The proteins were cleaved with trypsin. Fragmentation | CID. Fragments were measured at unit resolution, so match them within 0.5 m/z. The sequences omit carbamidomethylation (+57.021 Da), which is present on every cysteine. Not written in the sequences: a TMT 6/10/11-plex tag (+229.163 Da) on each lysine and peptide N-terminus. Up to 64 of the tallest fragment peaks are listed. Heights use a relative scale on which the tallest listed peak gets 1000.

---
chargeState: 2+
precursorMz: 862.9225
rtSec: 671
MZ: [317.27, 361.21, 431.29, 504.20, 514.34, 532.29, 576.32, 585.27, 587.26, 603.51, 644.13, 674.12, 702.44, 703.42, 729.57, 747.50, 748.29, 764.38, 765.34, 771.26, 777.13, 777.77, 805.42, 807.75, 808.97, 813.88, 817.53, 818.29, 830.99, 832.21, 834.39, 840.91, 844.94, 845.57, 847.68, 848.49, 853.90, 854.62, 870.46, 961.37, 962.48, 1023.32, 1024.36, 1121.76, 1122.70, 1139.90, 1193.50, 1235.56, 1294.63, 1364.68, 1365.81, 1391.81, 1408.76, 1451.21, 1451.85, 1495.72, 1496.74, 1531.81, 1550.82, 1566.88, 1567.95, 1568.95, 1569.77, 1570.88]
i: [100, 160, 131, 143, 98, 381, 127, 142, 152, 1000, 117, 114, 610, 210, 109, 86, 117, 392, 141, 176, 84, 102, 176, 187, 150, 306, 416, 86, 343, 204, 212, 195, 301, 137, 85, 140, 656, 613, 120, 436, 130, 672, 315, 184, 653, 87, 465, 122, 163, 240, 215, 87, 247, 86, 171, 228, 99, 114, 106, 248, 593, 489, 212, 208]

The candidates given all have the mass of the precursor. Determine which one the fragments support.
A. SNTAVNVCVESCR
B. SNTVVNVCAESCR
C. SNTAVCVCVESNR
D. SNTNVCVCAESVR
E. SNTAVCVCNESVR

SNTAVCVCNESVR, choice E. b and y ions matched in the spectrum: 11 for A, 8 for B, 14 for C, 11 for D and 18 for E.

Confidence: 0.99
Matched peaks: 317.27 is b1, 361.21 is y3, 431.29 is b2, 504.20 is a3, 514.34 is b3-H2O, 532.29 is b3, 585.27 is b4-H2O, 587.26 is y5-NH3, 603.51 is b4, 702.44 is b5, 703.42 is b5 13C, 764.38 is y6, 765.34 is y6 13C, 845.57 is b6-NH3 or y7-H2O, 853.90 is prec-H2O^2+, 961.37 is b7, 962.48 is b7 13C, 1023.32 is y8, 1024.36 is y8 13C, 1121.76 is b8, 1122.70 is y9, 1193.50 is y10, 1235.56 is b9, 1294.63 is y11, 1364.68 is b10, 1365.81 is b10 13C, 1408.76 is y12, 1451.85 is b11, 1550.82 is b12